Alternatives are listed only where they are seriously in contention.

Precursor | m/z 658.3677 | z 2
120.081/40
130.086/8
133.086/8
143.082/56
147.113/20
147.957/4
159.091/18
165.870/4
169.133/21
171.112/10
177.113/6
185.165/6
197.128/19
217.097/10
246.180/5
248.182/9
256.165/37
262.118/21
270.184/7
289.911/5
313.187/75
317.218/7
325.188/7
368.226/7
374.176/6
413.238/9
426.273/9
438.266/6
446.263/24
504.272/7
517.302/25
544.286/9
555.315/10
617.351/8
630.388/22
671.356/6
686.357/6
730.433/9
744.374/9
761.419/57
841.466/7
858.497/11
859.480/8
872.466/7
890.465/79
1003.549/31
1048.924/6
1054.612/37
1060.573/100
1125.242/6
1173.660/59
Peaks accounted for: 147.113 is y1 +K; 246.180 is y2 +V; 317.218 is y3 +A; 446.263 is y4 +E; 517.302 is y5 +A; 630.388 is y6 +I; 761.419 is y7 +M; 890.465 is y8 +E; 1003.549 is y9 +L; 1060.573 is y10 +G; 1173.660 is y11 +L; 143.082 is b1 +(carb)-V; 256.165 is b2 +L; 313.187 is b3 +G; 426.273 is b4 +L; 555.315 is b5 +E; 686.357 is b6 +M; 130.086 is y1-NH3; 872.466 is y8-H2O; 171.112 is internal LG; 374.176 is internal LEM; 413.238 is internal LGLE
Sequence: (carb)-VLGLEMIAEAVK - probable, 90%
Formula: C58H102N14O18S | Monoisotopic mass: 1314.7217 Da | Precursor mass error: -0.7 ppm | Explained intensity: 67% | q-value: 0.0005 | Protein match: tRNA (uracil(54)-C(5))-methyltransferase (LOC113501986, A0A7E5WEK1) | Location: 437-448 | Organism: Trichoplusia ni | Measured neutral mass: 1314.721 Da | Order not shown by the fragments: none

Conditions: Species in the dataset: Spodoptera frugiperda and Trichoplusia ni. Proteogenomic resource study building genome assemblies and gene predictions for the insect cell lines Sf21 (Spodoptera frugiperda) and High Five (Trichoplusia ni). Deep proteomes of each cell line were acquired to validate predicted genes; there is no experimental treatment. Sample conditions: strain: High Five; material: cells; extract: tryptic peptides, high pH reversed-phase prefractionated; method: MaxQuant Andromeda peak list, HCD FTMS. Digestion was done with trypsin. The peak lists were processed by MaxQuant, which moves fragments of known charge to their 1+ m/z.